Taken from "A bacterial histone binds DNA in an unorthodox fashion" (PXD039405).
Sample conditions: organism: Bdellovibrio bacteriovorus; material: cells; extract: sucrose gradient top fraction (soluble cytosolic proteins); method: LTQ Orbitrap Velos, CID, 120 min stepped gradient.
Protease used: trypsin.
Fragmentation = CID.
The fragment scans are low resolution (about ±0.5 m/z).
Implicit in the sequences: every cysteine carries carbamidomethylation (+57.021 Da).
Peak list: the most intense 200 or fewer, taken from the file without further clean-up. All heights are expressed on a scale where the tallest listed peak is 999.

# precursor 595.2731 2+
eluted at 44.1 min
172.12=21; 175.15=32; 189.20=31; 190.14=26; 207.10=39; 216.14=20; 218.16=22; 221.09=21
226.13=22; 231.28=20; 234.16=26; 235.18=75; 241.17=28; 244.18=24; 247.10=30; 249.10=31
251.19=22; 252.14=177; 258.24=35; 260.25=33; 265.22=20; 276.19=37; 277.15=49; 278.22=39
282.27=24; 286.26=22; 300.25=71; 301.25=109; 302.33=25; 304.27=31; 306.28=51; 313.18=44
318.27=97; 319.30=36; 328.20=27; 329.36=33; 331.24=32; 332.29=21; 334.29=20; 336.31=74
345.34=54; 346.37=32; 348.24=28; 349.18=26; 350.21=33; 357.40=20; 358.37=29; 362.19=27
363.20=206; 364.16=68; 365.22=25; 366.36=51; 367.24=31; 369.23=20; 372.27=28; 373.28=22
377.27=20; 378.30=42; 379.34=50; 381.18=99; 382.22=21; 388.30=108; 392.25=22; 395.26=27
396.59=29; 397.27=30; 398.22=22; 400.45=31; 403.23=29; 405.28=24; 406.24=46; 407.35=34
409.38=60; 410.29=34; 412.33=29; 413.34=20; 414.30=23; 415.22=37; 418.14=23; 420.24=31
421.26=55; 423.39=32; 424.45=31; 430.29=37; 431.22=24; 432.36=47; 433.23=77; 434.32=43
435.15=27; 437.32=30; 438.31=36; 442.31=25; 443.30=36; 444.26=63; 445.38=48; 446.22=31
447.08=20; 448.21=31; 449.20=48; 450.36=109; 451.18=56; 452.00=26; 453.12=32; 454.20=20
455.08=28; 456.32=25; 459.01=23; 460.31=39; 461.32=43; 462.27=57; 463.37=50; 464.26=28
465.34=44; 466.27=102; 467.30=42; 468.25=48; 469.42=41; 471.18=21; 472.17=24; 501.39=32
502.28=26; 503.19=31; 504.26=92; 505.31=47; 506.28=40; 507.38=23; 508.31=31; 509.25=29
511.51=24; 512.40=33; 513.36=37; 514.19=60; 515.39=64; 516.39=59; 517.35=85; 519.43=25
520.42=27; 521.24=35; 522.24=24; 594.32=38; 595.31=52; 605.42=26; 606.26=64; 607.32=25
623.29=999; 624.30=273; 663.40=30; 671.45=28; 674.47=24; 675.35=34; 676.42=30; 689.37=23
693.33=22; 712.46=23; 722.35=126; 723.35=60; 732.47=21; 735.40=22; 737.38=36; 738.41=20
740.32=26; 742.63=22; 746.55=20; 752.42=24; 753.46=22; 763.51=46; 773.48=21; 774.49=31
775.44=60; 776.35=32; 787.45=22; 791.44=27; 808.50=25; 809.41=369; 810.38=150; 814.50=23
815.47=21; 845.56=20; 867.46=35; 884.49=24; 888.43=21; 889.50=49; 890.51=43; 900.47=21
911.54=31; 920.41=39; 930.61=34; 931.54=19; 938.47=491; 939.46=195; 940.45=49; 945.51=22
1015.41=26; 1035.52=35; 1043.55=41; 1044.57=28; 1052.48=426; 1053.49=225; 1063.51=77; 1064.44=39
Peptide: HNESVPGYMR
Confidence: 0.99
Other candidates: none
Modifications: none
Backbone bonds with an ion: 7 of 9
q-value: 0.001
Organism: Bdellovibrio bacteriovorus
Precursor neutral mass: 1188.532 Da
Peak identities:
mz,ion
175.15,y(1) +R
623.29,y(5)
722.35,y(6) +V
809.41,y(7) +S
938.47,y(8) +E
1052.48,y(9) +N
252.14,b(2) +HN
381.18,b(3) +E
468.25,b(4) +S
884.49,b(8)
1015.41,b(9) +M
234.16,b(2)-H2O
363.20,b(3)-H2O
382.22,b(3) M+1
624.30,y(5) M+1
723.35,y(6) M+1
810.38,y(7) M+1
939.46,y(8) M+1
1053.49,y(9) M+1